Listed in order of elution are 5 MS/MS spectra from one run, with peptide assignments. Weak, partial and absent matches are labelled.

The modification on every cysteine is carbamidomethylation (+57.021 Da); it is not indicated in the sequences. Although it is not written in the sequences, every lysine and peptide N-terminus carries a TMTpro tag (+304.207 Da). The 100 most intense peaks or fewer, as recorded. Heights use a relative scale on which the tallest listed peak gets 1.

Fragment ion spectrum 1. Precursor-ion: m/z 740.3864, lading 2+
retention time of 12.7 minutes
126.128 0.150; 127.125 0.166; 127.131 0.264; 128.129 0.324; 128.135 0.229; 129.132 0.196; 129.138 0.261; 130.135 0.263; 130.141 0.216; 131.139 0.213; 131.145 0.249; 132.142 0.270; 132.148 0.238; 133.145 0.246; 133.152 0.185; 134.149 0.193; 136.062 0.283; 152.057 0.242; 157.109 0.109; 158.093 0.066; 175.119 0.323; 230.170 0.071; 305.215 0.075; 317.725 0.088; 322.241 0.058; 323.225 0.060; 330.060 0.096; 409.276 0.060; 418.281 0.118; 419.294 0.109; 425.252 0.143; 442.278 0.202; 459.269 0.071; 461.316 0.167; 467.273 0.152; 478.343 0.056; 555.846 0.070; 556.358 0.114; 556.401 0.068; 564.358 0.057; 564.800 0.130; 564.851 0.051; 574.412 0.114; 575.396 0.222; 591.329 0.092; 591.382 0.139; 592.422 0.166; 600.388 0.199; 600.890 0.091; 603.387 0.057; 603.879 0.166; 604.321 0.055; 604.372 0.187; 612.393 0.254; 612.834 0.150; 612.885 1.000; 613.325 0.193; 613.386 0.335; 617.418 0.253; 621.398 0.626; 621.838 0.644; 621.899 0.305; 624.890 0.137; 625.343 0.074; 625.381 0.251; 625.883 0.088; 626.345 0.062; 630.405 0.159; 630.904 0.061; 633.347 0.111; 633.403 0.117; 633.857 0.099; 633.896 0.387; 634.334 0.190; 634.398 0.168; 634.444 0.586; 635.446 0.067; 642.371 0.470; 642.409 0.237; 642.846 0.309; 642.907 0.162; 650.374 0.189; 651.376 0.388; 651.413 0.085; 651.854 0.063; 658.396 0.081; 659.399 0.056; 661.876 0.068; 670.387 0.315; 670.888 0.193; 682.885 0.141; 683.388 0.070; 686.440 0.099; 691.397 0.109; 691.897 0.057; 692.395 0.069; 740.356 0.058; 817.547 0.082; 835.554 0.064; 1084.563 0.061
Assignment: unassigned

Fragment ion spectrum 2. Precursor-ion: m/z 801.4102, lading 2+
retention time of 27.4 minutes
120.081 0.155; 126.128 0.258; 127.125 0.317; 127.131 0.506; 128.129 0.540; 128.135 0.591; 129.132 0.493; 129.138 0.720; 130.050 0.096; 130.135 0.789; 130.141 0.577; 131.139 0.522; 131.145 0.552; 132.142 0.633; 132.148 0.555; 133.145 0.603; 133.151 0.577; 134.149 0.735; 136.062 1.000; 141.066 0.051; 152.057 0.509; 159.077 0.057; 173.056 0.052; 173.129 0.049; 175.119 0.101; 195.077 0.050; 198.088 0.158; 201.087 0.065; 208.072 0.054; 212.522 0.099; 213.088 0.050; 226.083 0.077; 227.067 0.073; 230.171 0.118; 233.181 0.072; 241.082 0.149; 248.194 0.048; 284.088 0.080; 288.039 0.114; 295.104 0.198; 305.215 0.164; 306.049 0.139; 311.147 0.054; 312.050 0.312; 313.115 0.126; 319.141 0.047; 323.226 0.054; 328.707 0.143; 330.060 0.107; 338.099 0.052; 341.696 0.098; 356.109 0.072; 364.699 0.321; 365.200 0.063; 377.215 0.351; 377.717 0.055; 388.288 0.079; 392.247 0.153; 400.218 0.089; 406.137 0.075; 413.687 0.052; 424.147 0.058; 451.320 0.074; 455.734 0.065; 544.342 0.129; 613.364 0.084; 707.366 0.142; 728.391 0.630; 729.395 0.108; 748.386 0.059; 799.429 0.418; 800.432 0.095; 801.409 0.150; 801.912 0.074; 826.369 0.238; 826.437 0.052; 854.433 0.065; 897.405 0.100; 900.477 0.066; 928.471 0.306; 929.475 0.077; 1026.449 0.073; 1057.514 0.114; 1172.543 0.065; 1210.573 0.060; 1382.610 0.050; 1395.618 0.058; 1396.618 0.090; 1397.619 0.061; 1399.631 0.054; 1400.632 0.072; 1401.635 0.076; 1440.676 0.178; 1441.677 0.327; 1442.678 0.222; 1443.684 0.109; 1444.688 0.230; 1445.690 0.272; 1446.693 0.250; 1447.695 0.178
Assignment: none found

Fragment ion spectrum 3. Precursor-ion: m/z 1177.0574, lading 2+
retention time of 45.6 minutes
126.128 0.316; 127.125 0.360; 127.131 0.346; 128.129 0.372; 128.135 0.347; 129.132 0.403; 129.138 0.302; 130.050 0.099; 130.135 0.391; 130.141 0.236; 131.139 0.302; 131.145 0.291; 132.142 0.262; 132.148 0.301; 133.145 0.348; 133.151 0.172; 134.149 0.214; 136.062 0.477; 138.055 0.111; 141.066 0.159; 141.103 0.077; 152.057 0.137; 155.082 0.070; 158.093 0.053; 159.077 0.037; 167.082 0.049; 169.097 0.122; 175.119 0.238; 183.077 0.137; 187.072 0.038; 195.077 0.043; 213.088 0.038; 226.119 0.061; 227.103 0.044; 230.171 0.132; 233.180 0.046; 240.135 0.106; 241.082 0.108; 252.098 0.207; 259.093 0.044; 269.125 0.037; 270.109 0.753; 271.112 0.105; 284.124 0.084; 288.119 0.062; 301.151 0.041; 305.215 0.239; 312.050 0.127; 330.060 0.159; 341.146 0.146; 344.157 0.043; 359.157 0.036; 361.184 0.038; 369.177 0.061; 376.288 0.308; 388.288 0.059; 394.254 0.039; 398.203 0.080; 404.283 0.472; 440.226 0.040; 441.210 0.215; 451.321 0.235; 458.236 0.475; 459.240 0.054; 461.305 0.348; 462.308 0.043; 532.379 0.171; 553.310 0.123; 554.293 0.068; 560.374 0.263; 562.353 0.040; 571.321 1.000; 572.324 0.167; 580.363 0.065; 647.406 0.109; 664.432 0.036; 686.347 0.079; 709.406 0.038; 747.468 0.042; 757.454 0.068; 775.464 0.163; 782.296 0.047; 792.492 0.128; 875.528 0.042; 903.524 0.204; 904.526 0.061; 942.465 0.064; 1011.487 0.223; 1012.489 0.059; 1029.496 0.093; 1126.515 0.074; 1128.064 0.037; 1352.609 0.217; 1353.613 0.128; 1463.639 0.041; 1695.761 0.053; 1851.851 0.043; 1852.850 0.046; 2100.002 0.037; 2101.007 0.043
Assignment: VGVSQQPEDS[Phospho]QQDLPGER, probability 0.99
Calculated mass: 2352.0919 Da
Cleavages seen: 12 of 17
Order not fixed by the main ion series: P7-S10, G16-E17
Annotation: 175.119 [y1 +R], 361.184 [y3 +GE], 458.236 [y4 +P], 571.321 [y5 +L], 686.347 [y6 +D], 942.465 [y8 +QQ], 404.283 [b1 +V], 461.305 [b2 +G], 560.374 [b3 +V], 647.406 [b4 +S], 775.464 [b5 +Q], 903.524 [b6 +Q], 158.093 [y1-17], 344.157 [y3-17], 440.226 [y4-18], 441.210 [y4-17], 553.310 [y5-18], 554.293 [y5-17], 1011.487 [y9-98], 1126.515 [y10-98], 1352.609 [y12-98], 1695.761 [y15-98], 1851.851 [y17-98], 757.454 [b5-18], 376.288 [a1], 532.379 [a3], 747.468 [a5], 875.528 [a6], 1128.064 [prec-98^2+], 155.082 [internal PG], 159.077 [internal GE-28], 187.072 [internal GE], 226.119 [internal QP], 227.103 [internal PE], 284.124 [internal PGE], 305.215 [whole tag], 126.128 [reporter ion], 127.125 [reporter ion], 127.131 [reporter ion], 128.129 [reporter ion], 128.135 [reporter ion], 129.132 [reporter ion], 129.138 [reporter ion], 130.135 [reporter ion], 130.141 [reporter ion], 131.139 [reporter ion], 131.145 [reporter ion], 132.142 [reporter ion], 132.148 [reporter ion], 133.145 [reporter ion], 133.151 [reporter ion], 134.149 [reporter ion], 459.240 [y4 isotope], 462.308 [b2 isotope], 572.324 [y5 isotope], 904.526 [b6 isotope], 1012.489 [y9-98 isotope], 1353.613 [y12-98 isotope], 1852.850 [y17-98 isotope]

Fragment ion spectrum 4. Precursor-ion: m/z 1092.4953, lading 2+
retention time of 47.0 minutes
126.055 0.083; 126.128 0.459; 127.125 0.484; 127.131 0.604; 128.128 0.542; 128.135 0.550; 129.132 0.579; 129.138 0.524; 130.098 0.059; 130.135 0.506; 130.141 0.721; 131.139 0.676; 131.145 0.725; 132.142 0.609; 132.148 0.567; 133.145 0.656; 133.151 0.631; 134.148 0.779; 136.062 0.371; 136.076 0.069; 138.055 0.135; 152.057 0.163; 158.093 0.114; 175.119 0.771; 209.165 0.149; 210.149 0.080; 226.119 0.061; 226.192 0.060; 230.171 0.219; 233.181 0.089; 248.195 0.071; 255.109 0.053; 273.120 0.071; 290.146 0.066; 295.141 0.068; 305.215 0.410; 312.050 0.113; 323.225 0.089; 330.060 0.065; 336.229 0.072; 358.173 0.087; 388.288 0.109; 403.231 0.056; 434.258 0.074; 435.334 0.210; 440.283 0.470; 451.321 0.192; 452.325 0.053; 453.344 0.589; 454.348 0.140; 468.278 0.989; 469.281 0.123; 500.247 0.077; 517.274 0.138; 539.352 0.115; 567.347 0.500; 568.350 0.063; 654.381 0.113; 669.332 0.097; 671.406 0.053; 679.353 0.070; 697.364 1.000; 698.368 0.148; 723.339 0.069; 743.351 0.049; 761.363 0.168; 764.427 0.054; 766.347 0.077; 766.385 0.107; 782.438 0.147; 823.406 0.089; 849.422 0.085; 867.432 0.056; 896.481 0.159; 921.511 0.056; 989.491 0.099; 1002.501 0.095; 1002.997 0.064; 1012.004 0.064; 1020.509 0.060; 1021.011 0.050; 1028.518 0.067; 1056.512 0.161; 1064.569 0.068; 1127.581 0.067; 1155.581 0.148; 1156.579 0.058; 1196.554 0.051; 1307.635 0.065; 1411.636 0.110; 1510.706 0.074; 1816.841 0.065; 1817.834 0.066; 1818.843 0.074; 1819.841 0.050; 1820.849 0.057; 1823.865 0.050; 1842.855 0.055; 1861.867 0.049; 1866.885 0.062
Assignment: YVSQNCVTS[Phospho]PM[Oxidation]NIDR, probability 0.98
Calculated mass: 2182.9713 Da
Cleavages seen: 12 of 14
Order not fixed by the main ion series: T8-S9, P10-M11
Annotation: 175.119 [y1 +R], 290.146 [y2 +D], 403.231 [y3 +I], 517.274 [y4 +N], 761.363 [y6 +PM[Oxidation]], 468.278 [b1 +Y], 567.347 [b2 +V], 654.381 [b3 +S], 782.438 [b4 +Q], 896.481 [b5 +N], 1056.512 [b6 +C], 1155.581 [b7 +V], 158.093 [y1-17], 273.120 [y2-17], 500.247 [y4-17], 697.364 [y6-64], 743.351 [y6-18], 764.427 [b4-18], 440.283 [a1], 539.352 [a2], 1028.518 [a6], 1127.581 [a7], 136.076 [Imm-Y], 305.215 [whole tag], 126.128 [reporter ion], 127.125 [reporter ion], 127.131 [reporter ion], 128.128 [reporter ion], 128.135 [reporter ion], 129.132 [reporter ion], 129.138 [reporter ion], 130.135 [reporter ion], 130.141 [reporter ion], 131.139 [reporter ion], 131.145 [reporter ion], 132.142 [reporter ion], 132.148 [reporter ion], 133.145 [reporter ion], 133.151 [reporter ion], 134.148 [reporter ion], 469.281 [b1 isotope], 568.350 [b2 isotope], 698.368 [y6-64 isotope], 1156.579 [b7 isotope]

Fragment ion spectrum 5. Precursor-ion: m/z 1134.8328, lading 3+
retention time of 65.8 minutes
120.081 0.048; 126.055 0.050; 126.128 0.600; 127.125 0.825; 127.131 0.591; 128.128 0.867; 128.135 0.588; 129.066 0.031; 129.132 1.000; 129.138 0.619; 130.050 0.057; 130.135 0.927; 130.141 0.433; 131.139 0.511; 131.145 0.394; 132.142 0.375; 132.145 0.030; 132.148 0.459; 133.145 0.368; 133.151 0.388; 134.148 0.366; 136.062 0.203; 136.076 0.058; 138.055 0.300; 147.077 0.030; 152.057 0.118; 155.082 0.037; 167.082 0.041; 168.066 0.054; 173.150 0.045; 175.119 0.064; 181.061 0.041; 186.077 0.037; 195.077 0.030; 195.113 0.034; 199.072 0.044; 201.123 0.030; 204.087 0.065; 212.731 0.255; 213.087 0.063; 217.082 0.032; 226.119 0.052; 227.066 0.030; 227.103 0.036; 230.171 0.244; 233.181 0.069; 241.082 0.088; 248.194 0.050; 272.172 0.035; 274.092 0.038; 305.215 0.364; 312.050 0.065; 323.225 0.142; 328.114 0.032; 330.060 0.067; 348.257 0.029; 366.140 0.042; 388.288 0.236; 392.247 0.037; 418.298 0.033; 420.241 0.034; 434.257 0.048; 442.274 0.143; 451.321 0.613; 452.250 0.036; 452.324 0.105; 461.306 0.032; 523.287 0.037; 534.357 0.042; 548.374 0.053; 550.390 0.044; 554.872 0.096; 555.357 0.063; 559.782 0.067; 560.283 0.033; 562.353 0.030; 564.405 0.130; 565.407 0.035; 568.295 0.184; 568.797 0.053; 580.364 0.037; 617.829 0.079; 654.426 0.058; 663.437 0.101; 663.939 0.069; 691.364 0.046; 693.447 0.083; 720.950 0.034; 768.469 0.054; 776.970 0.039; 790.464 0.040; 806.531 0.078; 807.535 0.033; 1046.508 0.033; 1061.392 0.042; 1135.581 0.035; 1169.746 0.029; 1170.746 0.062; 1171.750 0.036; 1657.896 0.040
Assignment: HIVNHDDVFEESEELS[Phospho]S[Phospho]DEEM[Oxidation]K, probability 0.55 or HIVNHDDVFEES[Phospho]EELS[Phospho]SDEEM[Oxidation]K, probability 0.15 or HIVNHDDVFEES[Phospho]EELSS[Phospho]DEEM[Oxidation]K, probability 0.15
The peaks do not settle the modification site.
Annotation under the best match: 451.321 [y1 +K], 442.274 [b1 +H], 555.357 [b2 +I], 654.426 [b3 +V], 768.469 [b4 +N], 568.295 [b7^2+ +HDD], 617.829 [b8^2+ +V], 691.364 [b9^2+ +F], 534.357 [y2-64], 559.782 [b7-17^2+], 120.081 [Imm-F], 305.215 [whole tag], 126.128 [reporter ion], 127.125 [reporter ion], 127.131 [reporter ion], 128.128 [reporter ion], 128.135 [reporter ion], 129.132 [reporter ion], 129.138 [reporter ion], 130.135 [reporter ion], 130.141 [reporter ion], 131.139 [reporter ion], 131.145 [reporter ion], 132.142 [reporter ion], 132.145 [reporter ion], 132.148 [reporter ion], 133.145 [reporter ion], 133.151 [reporter ion], 134.148 [reporter ion], 452.324 [y1 isotope], 560.283 [b7-17^2+ isotope], 568.797 [b7^2+ isotope]

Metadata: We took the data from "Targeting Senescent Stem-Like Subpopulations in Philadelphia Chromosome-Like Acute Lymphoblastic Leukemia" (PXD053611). The sample material stems from Mus musculus. Recorded for this sample: run type: fraction series; material: leukemia cells from xenograft; health: CRLF2-rearranged Ph-like B-cell acute lymphoblastic leukemia; treatment: ruxolitinib in vivo; extract: TiO2 phosphopeptide enrichment; mixed channels: ruxolitinib 0, 3, 7, 28, 56 days in two xenograft models; fraction: 3. Protein digestion was performed with trypsin. Fragmentation was carried out by HCD, with Q Exactive HF as the instrument.